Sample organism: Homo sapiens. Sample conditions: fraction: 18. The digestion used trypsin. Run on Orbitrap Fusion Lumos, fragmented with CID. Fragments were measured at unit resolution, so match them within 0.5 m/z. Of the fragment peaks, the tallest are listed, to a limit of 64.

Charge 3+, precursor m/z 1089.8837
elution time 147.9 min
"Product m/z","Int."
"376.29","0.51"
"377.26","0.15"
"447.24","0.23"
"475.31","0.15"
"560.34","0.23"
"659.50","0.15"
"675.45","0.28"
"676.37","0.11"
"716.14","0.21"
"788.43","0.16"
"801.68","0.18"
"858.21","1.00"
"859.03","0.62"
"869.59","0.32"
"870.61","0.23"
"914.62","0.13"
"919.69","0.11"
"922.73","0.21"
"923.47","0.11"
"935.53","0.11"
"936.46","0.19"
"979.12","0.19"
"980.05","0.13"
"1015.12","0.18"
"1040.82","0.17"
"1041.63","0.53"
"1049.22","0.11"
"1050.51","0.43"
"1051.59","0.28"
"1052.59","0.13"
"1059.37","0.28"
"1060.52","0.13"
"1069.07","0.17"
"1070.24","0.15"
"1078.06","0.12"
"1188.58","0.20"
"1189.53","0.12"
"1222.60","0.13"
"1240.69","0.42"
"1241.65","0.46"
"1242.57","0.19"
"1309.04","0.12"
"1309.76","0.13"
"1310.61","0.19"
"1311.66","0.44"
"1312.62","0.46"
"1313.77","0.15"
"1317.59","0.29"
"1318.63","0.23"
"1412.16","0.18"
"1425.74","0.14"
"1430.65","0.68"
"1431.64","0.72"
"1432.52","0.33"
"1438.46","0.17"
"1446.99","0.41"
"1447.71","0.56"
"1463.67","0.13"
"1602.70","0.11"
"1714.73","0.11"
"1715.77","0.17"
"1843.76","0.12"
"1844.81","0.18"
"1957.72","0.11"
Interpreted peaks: y1 +K[TMT6plex] = 376.29 | y2 +A = 447.24 | y3 +L = 560.34 | y4 +D = 675.45 | y5 +L = 788.43 | y6 +M[Oxidation] = 935.53 | y7 +D = 1050.51 | y9 +AW[Trp->Kynurenin] = 1311.66 | y14²⁺ = 919.69 | y16²⁺ +EI = 1040.82 | b7 = 1059.37 | b8 +E = 1188.58 | b9 +E = 1317.59 | b10 +I = 1430.65 | b12²⁺ +GN = 801.68 | b13 +L = 1714.73 | b13²⁺ = 858.21 | b14 +E = 1843.76 | b14²⁺ = 922.73 | b15²⁺ +L = 979.12 | b23²⁺ = 1446.99 | y8-H2O = 1222.60 | y8 or b19²⁺ = 1240.69 | y1 13C = 377.26 | y4 13C = 676.37 | y7 13C = 1051.59 | b7 13C = 1060.52 | b8 13C = 1189.53 | y9 13C = 1312.62 | b9 13C = 1318.63 | b10 13C = 1431.64
Ranked matches:
1. [TMT6plex]-SLQENEEEEIGNLELAW[Trp->Kynurenin]DM[Oxidation]LDLAK[TMT6plex] [fairly confident, 90%]
Calculated monoisotopic mass: 3266.6270 Da
Precursor mass error: +0.7 ppm
Matched intensity: 57%
Backbone bonds with an ion: 15 of 23
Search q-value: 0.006
Organism: Homo sapiens
Residues the ladder does not order: S1-E7, G11-N12, A16-W17